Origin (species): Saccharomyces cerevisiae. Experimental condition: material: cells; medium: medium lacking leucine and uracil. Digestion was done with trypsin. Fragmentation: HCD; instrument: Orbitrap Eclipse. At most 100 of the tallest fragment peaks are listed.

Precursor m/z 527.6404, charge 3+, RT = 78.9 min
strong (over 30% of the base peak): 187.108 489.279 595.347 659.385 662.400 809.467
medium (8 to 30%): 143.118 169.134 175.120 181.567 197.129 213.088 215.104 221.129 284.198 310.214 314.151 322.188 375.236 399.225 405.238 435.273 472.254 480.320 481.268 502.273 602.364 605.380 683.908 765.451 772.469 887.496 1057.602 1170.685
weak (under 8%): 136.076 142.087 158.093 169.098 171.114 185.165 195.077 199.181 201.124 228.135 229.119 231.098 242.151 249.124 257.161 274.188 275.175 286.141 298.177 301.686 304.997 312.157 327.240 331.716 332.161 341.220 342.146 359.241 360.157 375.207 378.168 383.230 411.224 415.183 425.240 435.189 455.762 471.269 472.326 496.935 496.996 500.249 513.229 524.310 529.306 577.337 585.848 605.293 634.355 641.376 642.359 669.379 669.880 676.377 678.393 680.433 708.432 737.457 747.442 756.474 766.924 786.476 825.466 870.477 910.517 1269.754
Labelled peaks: y1 = 175.120, y2 = 274.188, y3 = 375.236, y4 = 489.279, y5 = 602.364, y5++ = 301.686, y6 = 659.385, y7 = 772.469, y8 = 887.496, y9 = 1057.602, y9++ = 529.306, y10 = 1170.685, y10++ = 585.848, y11 = 1269.754, y12++ = 683.908, b2 = 215.104, b3 = 312.157, b4 = 411.224, b5 = 524.310, y1-NH3 = 158.093, y2-NH3 = 257.161, y4-H2O = 471.269, y4-NH3 = 472.254, y6-H2O = 641.376, y6-NH3 = 642.359, y8-NH3 = 870.477, y10-NH3++ = 577.337, b9-H2O++ = 481.268, a2 = 187.108, a4 = 383.230, VP-CO internal = 169.134, LG internal = 171.114, VP internal = 197.129, TV internal = 201.124, IN internal = 228.135, DL internal = 229.119, LK[Acetyl] internal = 284.198, K[Acetyl]D internal = 286.141, PVL internal = 310.214, LK[Acetyl]D internal = 399.225, PVLK[Acetyl] internal = 480.320, PVLK[Acetyl]D internal = 595.347, PVLK[Acetyl]DL internal = 708.432, K(ac) immonium = 143.118
Suggested sequence: DVPVLK[Acetyl]DLGINTVR (99%)
Chemical formula: C70H121N19O22
Error: +3.8 ppm
Bond coverage: 12 of 13
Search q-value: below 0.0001
From protein: 1,3-beta-glucanosyltransferase GAS5 (GAS5, Q08193)
Residues: 74-87
Protein's organism: Saccharomyces cerevisiae
Neutral mass: 1579.899 Da